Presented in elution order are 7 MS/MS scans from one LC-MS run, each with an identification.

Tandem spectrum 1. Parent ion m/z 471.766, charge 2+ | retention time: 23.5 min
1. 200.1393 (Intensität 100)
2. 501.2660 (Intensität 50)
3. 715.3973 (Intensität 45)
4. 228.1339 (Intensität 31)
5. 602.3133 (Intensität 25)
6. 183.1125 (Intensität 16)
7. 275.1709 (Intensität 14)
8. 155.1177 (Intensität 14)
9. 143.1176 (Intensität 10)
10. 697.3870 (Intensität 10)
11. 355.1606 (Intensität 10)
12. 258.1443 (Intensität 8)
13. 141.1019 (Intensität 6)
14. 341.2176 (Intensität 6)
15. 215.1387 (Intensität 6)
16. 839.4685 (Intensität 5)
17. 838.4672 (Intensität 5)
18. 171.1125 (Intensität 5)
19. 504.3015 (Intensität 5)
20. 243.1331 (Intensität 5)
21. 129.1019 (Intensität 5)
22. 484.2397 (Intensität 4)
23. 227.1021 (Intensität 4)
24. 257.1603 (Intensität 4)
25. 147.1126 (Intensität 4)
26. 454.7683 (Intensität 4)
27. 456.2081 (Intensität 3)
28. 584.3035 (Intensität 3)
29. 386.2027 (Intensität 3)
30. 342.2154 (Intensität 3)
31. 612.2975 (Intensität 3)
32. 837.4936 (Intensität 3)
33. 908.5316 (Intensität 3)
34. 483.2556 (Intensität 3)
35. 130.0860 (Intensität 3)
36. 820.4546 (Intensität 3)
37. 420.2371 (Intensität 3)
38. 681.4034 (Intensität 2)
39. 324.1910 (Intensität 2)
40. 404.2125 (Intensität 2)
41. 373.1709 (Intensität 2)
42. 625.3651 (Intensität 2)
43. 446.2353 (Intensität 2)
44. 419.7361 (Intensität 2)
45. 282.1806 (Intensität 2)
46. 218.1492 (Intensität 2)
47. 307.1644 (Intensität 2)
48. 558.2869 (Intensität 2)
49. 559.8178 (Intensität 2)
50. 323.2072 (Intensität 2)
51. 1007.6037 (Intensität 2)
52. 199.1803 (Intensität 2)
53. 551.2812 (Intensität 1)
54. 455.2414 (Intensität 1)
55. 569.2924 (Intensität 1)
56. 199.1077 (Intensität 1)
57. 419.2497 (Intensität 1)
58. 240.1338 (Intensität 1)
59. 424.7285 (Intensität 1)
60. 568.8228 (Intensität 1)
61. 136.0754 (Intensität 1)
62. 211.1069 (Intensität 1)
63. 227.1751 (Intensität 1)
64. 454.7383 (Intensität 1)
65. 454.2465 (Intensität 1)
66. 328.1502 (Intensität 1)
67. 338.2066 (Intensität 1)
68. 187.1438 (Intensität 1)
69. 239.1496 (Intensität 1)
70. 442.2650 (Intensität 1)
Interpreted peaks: 200.1393 = a(2); 501.2660 = y(4); 715.3973 = y(6); 228.1339 = b(2); 602.3133 = y(5); 275.1709 = y(2); 697.3870 = y(6)-H2O; 355.1606 = internal PEQ; 258.1443 = y(2)-NH3; 341.2176 = b(3); 215.1387 = internal LT; 171.1125 = internal TP-CO; 129.1019 = y(1)-H2O; 484.2397 = y(4)-NH3; 227.1021 = internal PE; 257.1603 = y(2)-H2O; 147.1126 = y(1); 456.2081 = internal TPEQ; 584.3035 = y(5)-H2O; 386.2027 = y(3)-H2O; 483.2556 = y(4)-H2O; 130.0860 = y(1)-NH3; 324.1910 = b(3)-NH3; 404.2125 = y(3); 323.2072 = b(3)-H2O; 199.1803 = internal IL-CO; 199.1077 = internal TP; 211.1069 = b(2)-NH3; 227.1751 = internal IL; 328.1502 = internal TPE; 187.1438 = internal LT-CO; 442.2650 = b(4)
Top candidate: NILTPEQK
Confidence: confident, 99%
Next best: none close
Modified residues: none
Monoisotopic mass: 941.5182 Da
Bonds covered: 6 of 7
Taxon: Escherichia coli
Peptide ends: one end was not made by the enzyme
Stretches of unproven order: N1-I2

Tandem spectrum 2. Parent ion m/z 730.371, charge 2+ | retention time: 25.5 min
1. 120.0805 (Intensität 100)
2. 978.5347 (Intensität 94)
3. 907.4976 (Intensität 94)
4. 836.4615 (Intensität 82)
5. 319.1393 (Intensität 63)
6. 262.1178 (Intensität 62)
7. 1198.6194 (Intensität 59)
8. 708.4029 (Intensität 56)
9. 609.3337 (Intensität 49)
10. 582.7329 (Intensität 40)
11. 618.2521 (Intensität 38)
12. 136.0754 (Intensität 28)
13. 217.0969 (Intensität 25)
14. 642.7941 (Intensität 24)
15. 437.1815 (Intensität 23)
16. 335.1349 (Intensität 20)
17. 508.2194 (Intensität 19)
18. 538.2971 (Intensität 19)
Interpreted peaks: 120.0805 = F immonium; 978.5347 = y(9); 907.4976 = y(8); 836.4615 = y(7); 319.1393 = b(3); 262.1178 = b(2); 1198.6194 = y(11); 708.4029 = y(6); 609.3337 = y(5); 136.0754 = Y immonium; 335.1349 = internal NGY; 538.2971 = y(4)
Top candidate: FNGYAAQVASLYR
Confidence: confident, 99%
Next best: none close
Modified residues: none
Monoisotopic mass: 1458.7256 Da
Bonds covered: 8 of 12
Taxon: Escherichia coli
Peptide ends: one end was not made by the enzyme
Stretches of unproven order: F1-N2, S10-R13

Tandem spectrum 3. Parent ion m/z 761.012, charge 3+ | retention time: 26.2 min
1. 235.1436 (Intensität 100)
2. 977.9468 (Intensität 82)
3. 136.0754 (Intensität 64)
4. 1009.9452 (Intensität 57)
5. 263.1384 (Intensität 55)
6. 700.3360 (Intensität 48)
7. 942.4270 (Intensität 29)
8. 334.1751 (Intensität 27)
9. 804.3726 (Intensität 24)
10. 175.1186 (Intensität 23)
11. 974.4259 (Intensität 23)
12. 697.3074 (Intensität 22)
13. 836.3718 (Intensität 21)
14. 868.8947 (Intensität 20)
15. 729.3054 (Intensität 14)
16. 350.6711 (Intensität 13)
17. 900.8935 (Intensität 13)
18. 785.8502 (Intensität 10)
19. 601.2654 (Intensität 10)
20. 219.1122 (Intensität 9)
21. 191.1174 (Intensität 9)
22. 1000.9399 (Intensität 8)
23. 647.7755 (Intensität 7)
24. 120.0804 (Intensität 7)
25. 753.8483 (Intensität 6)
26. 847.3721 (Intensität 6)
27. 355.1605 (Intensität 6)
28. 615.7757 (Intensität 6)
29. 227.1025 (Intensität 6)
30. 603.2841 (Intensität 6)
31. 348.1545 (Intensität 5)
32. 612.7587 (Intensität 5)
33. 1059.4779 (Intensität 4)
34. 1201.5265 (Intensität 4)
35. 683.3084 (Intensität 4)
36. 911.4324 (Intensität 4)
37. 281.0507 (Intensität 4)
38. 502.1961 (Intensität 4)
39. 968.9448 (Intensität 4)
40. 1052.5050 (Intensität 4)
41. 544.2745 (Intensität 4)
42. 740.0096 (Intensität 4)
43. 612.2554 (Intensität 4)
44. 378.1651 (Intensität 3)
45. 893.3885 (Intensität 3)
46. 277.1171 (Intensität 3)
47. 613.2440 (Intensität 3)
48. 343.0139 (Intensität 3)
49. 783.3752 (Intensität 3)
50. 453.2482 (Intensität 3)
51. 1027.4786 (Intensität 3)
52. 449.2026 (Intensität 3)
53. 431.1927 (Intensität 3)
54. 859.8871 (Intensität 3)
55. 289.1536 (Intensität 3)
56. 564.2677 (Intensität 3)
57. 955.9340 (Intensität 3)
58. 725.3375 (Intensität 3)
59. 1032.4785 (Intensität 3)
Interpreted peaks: 235.1436 = a(2); 977.9468 = y(17)-CH4SO(2+); 136.0754 = Y immonium; 1009.9452 = y(17)(2+); 263.1384 = b(2); 700.3360 = y(6); 942.4270 = y(16)-CH4SO(2+); 334.1751 = b(3); 804.3726 = y(14)-CH4SO(2+); 175.1186 = y(1); 974.4259 = y(16)(2+); 697.3074 = y(12)-CH4SO(2+); 836.3718 = y(14)(2+); 868.8947 = y(15)-CH4SO(2+); 729.3054 = y(12)(2+); 350.6711 = y(6)(2+); 900.8935 = y(15)(2+); 785.8502 = y(13)(2+); 219.1122 = internal AF; 191.1174 = internal AF-CO; 1000.9399 = y(17)-H2O(2+); 647.7755 = y(11)(2+); 120.0804 = F immonium; 753.8483 = y(13)-CH4SO(2+); 847.3721 = y(7); 615.7757 = y(11)-CH4SO(2+); 603.2841 = y(5); 348.1545 = internal AFE; 612.7587 = y(10)(2+) iso1; 1059.4779 = y(18)(2+); 683.3084 = y(6)-NH3; 911.4324 = y(8)-CH4SO; 612.2554 = y(10)(2+); 378.1651 = internal FET; 277.1171 = internal FE; 783.3752 = y(7)-CH4SO; 1027.4786 = y(18)-CH4SO(2+); 449.2026 = internal AFET
Top candidate: YVAFETIYAPEQM[Oxidation]PGQQDR with a sodium ion in place of a proton (+21.982 Da); the site is not settled
Confidence: probable, 90%
Next best: none close
Taxon: Escherichia coli

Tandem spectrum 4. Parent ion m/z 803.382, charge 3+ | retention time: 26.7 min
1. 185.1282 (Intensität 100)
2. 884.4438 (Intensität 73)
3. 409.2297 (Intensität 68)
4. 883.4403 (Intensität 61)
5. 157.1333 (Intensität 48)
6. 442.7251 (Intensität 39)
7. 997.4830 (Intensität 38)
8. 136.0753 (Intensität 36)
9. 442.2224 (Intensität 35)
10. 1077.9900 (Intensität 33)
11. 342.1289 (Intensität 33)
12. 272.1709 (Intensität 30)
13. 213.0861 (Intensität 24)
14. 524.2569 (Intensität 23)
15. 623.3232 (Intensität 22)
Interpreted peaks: 185.1282 = b(2); 409.2297 = y(3); 883.4403 = y(7); 157.1333 = a(2); 997.4830 = y(8); 136.0753 = Y immonium; 442.2224 = y(7)(2+); 342.1289 = internal PDE; 272.1709 = y(2); 213.0861 = internal PD; 524.2569 = y(4); 623.3232 = y(5)
Top candidate: LAAPDEYGFYANVNPYVDHPR
Confidence: probable, 90%
Next best: none close
Modified residues: none
Monoisotopic mass: 2407.1233 Da
Bonds covered: 7 of 20
Taxon: Escherichia coli
Peptide ends: one end was not made by the enzyme
Stretches of unproven order: L1-A2, A3-V13, P15-Y16, P20-R21

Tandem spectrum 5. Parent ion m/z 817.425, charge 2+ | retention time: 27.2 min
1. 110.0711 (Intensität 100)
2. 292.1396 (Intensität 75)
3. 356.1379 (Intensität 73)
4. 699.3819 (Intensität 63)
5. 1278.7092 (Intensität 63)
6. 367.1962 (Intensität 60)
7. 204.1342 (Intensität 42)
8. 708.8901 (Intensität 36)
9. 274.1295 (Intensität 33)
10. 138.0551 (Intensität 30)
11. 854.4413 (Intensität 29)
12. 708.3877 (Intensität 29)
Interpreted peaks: 110.0711 = H immonium; 292.1396 = b(3)-CH4SO; 356.1379 = b(3); 699.3819 = y(13)-H2O(2+); 1278.7092 = y(12); 367.1962 = y(3); 204.1342 = y(2); 708.8901 = y(13)(2+) iso1; 854.4413 = y(8); 708.3877 = y(13)(2+)
Top candidate: AM[Oxidation]HPLTLMTVGVYGK
Confidence: probable, 90%
Next best: none close
Modified residues: oxidation on M2
Monoisotopic mass: 1632.8368 Da
Bonds covered: 5 of 14
Taxon: Escherichia coli
Peptide ends: one end was not made by the enzyme
Stretches of unproven order: A1-M2, P4-L7, M8-V12, G14-K15

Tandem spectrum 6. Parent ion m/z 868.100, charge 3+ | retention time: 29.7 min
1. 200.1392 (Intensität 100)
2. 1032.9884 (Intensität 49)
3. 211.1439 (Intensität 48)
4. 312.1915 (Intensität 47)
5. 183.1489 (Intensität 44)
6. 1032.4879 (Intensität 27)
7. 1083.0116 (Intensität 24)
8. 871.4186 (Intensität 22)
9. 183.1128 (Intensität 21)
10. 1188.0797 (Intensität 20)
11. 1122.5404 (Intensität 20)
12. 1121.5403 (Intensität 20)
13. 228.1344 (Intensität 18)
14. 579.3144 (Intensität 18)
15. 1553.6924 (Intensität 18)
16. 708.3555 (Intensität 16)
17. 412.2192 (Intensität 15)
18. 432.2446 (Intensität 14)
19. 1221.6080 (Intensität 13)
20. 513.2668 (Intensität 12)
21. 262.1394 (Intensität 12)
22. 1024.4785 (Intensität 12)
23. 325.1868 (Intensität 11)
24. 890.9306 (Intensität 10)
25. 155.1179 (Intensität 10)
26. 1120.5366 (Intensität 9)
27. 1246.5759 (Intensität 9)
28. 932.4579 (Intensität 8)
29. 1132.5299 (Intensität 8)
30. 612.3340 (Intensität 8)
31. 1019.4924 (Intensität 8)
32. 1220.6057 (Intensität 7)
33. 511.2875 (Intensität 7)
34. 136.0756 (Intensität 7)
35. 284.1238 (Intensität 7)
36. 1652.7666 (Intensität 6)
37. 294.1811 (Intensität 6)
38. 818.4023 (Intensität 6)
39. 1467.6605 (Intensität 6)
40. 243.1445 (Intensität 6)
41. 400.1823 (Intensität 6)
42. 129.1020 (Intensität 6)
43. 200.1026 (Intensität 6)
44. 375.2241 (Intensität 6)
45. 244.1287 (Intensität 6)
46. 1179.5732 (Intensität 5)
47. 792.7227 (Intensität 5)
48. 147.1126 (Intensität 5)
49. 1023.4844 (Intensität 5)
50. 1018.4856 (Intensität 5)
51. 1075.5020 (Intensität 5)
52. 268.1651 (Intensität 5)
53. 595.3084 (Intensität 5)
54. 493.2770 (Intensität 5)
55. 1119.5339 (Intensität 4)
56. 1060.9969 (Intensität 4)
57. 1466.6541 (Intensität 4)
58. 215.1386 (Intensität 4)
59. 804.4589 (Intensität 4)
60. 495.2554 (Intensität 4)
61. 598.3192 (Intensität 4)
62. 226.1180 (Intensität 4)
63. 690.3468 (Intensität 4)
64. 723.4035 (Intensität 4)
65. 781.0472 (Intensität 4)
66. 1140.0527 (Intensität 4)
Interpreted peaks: 200.1392 = a(2); 1032.9884 = y(18)(2+) iso1; 211.1439 = internal LP; 312.1915 = internal PLT; 183.1489 = internal LP-CO; 1032.4879 = y(18)(2+); 1083.0116 = y(19)(2+); 871.4186 = y(7); 1188.0797 = y(21)(2+); 228.1344 = b(2); 579.3144 = y(5); 1553.6924 = y(13); 708.3555 = y(6); 412.2192 = internal PADK; 432.2446 = y(4); 262.1394 = y(2); 325.1868 = b(3); 890.9306 = y(15)(2+); 1246.5759 = y(10); 1132.5299 = y(9); 511.2875 = internal PADKV; 136.0756 = Y immonium; 284.1238 = internal PAD; 1652.7666 = y(14); 294.1811 = internal PLT-H2O; 1467.6605 = y(12) iso1; 129.1020 = y(1)-H2O; 375.2241 = y(3); 244.1287 = y(2)-H2O; 1179.5732 = y(21)-NH3(2+); 147.1126 = y(1); 1023.4844 = y(18)-H2O(2+); 1018.4856 = y(8); 595.3084 = internal PLTPAD; 1466.6541 = y(12); 215.1386 = internal LT; 598.3192 = internal PADKVS; 690.3468 = y(6)-H2O
Top candidate: NLPLTPADKVSGYNNFYEFGLDK
Confidence: confident, 99%
Next best: none close
Modified residues: none
Monoisotopic mass: 2601.2751 Da
Bonds covered: 18 of 22
Taxon: Escherichia coli
Peptide ends: one end was not made by the enzyme
Stretches of unproven order: N1-L2, P6-D8, G12-Y13

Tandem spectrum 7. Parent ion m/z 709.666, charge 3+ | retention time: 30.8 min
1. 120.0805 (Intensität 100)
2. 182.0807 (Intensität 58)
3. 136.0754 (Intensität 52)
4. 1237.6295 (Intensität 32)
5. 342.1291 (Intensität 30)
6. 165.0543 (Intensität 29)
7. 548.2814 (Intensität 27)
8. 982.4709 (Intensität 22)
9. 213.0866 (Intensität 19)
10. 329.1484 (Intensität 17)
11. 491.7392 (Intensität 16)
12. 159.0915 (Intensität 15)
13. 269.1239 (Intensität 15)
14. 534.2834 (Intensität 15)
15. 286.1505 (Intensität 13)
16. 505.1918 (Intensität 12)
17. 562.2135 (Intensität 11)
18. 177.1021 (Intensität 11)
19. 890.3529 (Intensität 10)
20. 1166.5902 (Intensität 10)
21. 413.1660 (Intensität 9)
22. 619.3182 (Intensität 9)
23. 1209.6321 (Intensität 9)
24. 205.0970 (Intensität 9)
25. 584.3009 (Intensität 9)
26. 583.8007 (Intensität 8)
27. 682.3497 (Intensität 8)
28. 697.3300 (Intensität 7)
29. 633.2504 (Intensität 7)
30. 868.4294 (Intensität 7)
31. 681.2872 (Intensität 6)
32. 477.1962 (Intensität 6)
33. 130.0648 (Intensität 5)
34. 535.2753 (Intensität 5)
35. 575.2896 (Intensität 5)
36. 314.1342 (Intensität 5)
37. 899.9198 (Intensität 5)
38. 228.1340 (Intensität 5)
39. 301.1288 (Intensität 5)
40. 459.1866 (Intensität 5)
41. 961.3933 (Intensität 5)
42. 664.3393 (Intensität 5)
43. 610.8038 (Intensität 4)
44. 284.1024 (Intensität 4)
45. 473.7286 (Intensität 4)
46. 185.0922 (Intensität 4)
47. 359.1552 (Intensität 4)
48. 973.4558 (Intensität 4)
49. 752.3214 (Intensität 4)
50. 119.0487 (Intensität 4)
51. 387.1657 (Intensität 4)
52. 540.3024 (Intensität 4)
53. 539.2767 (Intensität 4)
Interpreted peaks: 120.0805 = F immonium; 182.0807 = y(1); 136.0754 = Y immonium; 1237.6295 = b(11); 342.1291 = internal PDE; 548.2814 = b(9)(2+); 982.4709 = b(8); 213.0866 = internal PD; 329.1484 = y(2); 491.7392 = b(8)(2+); 159.0915 = W immonium; 269.1239 = b(2)-NH3; 286.1505 = b(2); 505.1918 = internal PDEY; 562.2135 = internal PDEYG; 177.1021 = internal GF-CO; 890.3529 = y(7); 1166.5902 = b(10); 413.1660 = internal APDE; 619.3182 = b(11)(2+); 1209.6321 = a(11); 205.0970 = internal GF; 584.3009 = b(10)(2+) iso1; 583.8007 = b(10)(2+); 682.3497 = b(6); 697.3300 = internal PPTTWN; 868.4294 = b(7); 575.2896 = b(10)-NH3(2+); 899.9198 = b(16)(2+); 228.1340 = internal NL; 301.1288 = internal WN; 961.3933 = y(8); 664.3393 = b(6)-H2O; 610.8038 = b(11)-NH3(2+); 185.0922 = internal PD-CO; 973.4558 = b(17)(2+); 539.2767 = b(9)-H2O(2+)
Top candidate: ERPPTTWNLAAPDEYGFY
Confidence: confident, 99%
Next best: none close
Modified residues: none
Monoisotopic mass: 2125.9745 Da
Bonds covered: 9 of 17
Taxon: Escherichia coli
Peptide ends: one end was not made by the enzyme
Stretches of unproven order: E1-R2, P3-T6, P12-G16

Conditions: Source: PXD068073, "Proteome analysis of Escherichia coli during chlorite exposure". The sample was obtained from Escherichia coli. Digested with trypsin. Acquired on Orbitrap Astral.